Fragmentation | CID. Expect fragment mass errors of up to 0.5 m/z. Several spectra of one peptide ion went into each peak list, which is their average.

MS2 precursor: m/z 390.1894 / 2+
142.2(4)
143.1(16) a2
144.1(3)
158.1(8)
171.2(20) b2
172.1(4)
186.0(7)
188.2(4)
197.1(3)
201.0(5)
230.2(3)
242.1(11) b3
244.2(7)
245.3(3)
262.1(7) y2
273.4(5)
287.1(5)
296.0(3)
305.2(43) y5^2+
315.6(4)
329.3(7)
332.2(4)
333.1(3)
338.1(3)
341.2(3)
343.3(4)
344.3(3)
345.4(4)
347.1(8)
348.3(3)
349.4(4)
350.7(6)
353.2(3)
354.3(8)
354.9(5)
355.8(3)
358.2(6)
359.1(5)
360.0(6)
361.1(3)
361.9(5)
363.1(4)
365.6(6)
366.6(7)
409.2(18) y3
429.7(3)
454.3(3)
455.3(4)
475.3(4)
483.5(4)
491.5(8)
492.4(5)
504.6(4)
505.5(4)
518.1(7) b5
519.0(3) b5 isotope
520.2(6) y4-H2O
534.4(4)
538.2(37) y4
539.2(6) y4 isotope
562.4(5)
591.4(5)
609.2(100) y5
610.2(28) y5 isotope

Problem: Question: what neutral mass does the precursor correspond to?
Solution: It comes to 778.364 Da, via (m/z − 1.00728) × 2.

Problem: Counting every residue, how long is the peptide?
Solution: The peptide has 7 residues.

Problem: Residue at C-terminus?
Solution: The residue is arginine (R).

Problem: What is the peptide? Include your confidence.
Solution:
1. GLAEM[+15.9949]SR	firm